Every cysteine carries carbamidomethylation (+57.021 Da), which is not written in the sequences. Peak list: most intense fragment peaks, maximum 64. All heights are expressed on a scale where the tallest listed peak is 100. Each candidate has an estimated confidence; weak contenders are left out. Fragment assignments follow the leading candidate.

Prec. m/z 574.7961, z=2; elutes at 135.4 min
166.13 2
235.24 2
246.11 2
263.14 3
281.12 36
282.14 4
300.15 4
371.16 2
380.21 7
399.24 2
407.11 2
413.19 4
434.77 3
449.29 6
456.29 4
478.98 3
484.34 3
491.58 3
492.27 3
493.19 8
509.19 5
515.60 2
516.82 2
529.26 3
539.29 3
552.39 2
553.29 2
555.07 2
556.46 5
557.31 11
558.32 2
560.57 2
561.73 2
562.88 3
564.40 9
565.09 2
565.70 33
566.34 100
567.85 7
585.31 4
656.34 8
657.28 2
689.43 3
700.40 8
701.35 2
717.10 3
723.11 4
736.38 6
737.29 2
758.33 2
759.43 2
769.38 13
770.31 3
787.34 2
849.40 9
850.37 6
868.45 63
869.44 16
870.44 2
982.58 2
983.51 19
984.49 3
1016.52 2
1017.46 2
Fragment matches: 166.13 = y1 +F, 281.12 = y2 +D, 380.21 = y3 +V, 493.19 = y4 +L, 564.40 = y5 +A, 736.38 = y7 +GD, 849.40 = y8 +L, 300.15 = b3 +EAV, 413.19 = b4 +L, 585.31 = b6 +GD, 656.34 = b7 +A, 769.38 = b8 +L, 868.45 = b9 +V, 983.51 = b10 +D, 263.14 = y2-H2O, 557.31 = a6, 565.70 = precursor-H2O^2+, 657.28 = b7 isotope, 737.29 = y7 isotope, 770.31 = b8 isotope, 850.37 = y8 isotope, 869.44 = b9 isotope, 984.49 = b10 isotope
Potential peptides: {"EAVLGDALVDF": 0.99}
PTMs: none
Chemical formula: C52H81N11O18
Share of listed intensity explained: 56%
Protein: Plasma protease C1 inhibitor (SERPING1, P05155)
Position in protein: 139-149
Measured neutral mass: 1147.578 Da
Cleavage: one end was not made by the enzyme
Residues whose order the peaks leave open: E1-V3, G5-D6

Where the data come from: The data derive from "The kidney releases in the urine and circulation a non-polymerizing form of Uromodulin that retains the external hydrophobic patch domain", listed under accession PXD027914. The specimen is from Homo sapiens. Experimental condition: method: Orbitrap Fusion Lumos, chymotrypsin digest, CID. The enzyme used for digestion was chymotrypsin. The data were collected using CID fragmentation. Fragment tolerance: 0.5 m/z.